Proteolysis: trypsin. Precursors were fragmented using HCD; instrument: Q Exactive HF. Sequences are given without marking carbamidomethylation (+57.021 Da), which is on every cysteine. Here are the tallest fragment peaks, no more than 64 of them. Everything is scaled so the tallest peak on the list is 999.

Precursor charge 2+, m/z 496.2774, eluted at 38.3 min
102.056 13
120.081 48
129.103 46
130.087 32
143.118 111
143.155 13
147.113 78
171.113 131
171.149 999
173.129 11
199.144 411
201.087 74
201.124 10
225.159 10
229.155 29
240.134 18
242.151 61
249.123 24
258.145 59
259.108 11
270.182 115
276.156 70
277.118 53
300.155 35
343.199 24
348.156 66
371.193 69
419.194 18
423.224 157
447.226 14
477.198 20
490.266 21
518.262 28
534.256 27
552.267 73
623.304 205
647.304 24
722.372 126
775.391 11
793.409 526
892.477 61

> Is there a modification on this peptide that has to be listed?
No.

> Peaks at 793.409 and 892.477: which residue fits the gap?
The gap comes to 99.068. The residue that fits is valine (V), residue mass 99.068.

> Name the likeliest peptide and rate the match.
VVAVAEFEK, near certain

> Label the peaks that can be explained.
y1: 147.113
y2: 276.156
y3: 423.224
y4: 552.267
y5: 623.304
y6: 722.372
y7: 793.409
y8: 892.477
b2: 199.144
b3: 270.182
y1-H2O: 129.103
y1-NH3: 130.087
y2-H2O: 258.145
y4-H2O: 534.256
a2: 171.149
int(VA-CO): 143.118
int(VA): 171.113
int(AE): 201.087
int(AVA): 242.151
int(EF-CO): 249.123
int(EF-H2O): 259.108
int(EF): 277.118
int(VAE): 300.155
int(AEF): 348.156
int(AVAE): 371.193
int(VAEF): 447.226
int(AEFE): 477.198
Imm-E: 102.056
Imm-F: 120.081

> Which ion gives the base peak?
m/z 171.149 represents a2, namely the first 2 residues (VV), charge 1+, minus CO.

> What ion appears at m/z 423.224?
m/z 423.224 = y3; the last 3 residues (FEK), charge 1+.